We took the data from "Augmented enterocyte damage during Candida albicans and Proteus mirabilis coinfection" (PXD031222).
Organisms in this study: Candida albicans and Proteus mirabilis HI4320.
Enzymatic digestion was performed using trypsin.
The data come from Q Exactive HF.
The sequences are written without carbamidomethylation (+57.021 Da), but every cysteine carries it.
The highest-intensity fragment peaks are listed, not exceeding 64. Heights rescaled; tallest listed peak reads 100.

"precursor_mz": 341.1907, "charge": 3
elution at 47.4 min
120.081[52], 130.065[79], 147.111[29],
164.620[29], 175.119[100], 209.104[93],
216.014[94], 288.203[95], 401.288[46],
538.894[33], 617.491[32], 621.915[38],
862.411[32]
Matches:
  AHWEPLLR (99%)
Mods: none
Error: -0.2 ppm
Backbone bonds with an ion: 4 of 7
Order not fixed by the main ion series: A1-H2, W3-P5
Identified fragments:
m/z 175.119: y1
m/z 209.104: b2
m/z 288.203: y2
m/z 401.288: y3